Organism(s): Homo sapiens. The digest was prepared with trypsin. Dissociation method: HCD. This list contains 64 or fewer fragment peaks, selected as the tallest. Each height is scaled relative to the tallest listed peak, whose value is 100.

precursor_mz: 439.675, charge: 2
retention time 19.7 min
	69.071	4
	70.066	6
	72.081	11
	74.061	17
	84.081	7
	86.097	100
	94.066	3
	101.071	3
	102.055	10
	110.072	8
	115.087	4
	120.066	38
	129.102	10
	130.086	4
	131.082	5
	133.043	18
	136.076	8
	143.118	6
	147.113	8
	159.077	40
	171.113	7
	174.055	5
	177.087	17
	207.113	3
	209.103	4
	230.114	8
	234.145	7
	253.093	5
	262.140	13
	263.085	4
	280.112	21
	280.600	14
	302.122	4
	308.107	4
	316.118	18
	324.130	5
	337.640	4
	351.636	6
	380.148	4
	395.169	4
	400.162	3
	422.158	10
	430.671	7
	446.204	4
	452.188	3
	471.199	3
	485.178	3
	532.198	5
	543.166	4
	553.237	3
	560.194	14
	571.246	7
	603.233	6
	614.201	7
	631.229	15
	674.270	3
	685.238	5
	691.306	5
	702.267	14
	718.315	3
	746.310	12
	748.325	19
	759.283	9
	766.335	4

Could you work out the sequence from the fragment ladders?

The neutral mass of the precursor (m/z 439.675, 2+) is 877.335 Da.

Start at 19.018 (water plus a proton) and follow the y series from the C-terminus:
y1 120.066: +101.048 = T
y2 177.087: +57.021 = G
y(n) 571.246: +394.159 = an unread stretch
y(n) 718.315: +147.069 = F
MH+ exceeds the last y ion by 160.03, corresponding to C(+57.02)

b series, read from the N-terminus, beginning at a proton (1.007):
b2 308.107: +307.100 = a mass that would fit C(+57.02) + F
b4 560.194: +252.087 = a mass that would fit D + H
b5 631.229: +71.035 = A
b6 702.267: +71.038 = A
b7 759.283: +57.016 = G
Mass difference, last b ion to MH+ minus H2O: 101.05 = T

Together the steps give C[Carbamidomethyl]F[252.087 Da]AAGT, with each open stretch written as its mass.

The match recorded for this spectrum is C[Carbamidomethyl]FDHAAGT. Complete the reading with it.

- DH: calculated 252.086, observed 252.087
Its calculated mass is 877.339 Da, and the precursor gives 877.335.

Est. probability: 99%
Interpreted peaks: 74.061 = imm T | 102.055 = y1-H2O | 110.072 = imm H | 120.066 = y1 | 133.043 = a1 | 159.077 = y2-H2O | 177.087 = y2 | 209.103 = internal HA | 230.114 = y3-H2O | 253.093 = internal DH | 280.112 = a2 | 280.600 = b4 2+ | 308.107 = b2 | 316.118 = b5 2+ | 324.130 = internal DHA | 351.636 = b6 2+ | 380.148 = b7 2+ | 395.169 = internal DHAA | 400.162 = internal FDH | 430.671 = prec-H2O 2+ | 471.199 = internal FDHA | 532.198 = a4 | 553.237 = y6-H2O | 560.194 = b4 | 571.246 = y6 | 603.233 = a5 | 631.229 = b5 | 674.270 = a6 | 702.267 = b6 | 718.315 = y7 | 759.283 = b7